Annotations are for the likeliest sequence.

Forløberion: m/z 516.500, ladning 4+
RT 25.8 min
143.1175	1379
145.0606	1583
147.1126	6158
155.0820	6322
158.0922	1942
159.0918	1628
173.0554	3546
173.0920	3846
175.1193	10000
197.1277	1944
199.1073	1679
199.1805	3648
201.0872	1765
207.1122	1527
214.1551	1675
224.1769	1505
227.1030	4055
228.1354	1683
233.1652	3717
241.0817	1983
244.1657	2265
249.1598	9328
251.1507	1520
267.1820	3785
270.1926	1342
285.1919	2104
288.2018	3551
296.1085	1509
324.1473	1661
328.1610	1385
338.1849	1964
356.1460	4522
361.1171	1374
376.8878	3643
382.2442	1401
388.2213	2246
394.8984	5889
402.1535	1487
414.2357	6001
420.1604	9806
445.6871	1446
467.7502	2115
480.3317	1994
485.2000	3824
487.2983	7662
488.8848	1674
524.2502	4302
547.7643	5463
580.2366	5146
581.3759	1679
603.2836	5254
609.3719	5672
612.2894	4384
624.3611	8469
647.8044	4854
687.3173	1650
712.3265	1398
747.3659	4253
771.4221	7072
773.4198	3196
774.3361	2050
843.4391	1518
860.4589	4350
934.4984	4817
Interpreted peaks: 147.1126 [y1], 244.1657 [y2], 267.1820 [b2-H2O], 285.1919 [b2], 356.1460 [internal PEE], 361.1171 [internal AEC[+57.0215]], 382.2442 [b3], 467.7502 [y7^2], 487.2983 [y4], 547.7643 [y8^2], 603.2836 [y9-H2O^2], 612.2894 [y9^2], 624.3611 [y5], 647.8044 [y10^2], 712.3265 [y11^2], 771.4221 [y6], 934.4984 [y7]
Proposed peptide: [+43.0058]-KLPEEEAEC[+57.0215]YFHSRPK - 0.90
Modified residues: carbamylation on the N-terminus and carbamidomethylation on C9 | Molecular formula: C90H135N25O29S | Source protein: Pyridoxine-5'-phosphate oxidase (PNPO, Q9NVS9) | Position in protein: 148-163 | Taxon: Homo sapiens | Stretches of unproven order: K1-L2, S13-R14

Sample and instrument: The sample analysed here came from Homo sapiens. Conditions of this sample: material: lung tissue; clinical group: lung squamous cell carcinoma tumor; method: label-free LC-MS/MS, Q Exactive, basic reversed-phase fractionation; fraction: bRPLC fraction 07. Proteolysis: trypsin. Peptide fragmentation: HCD.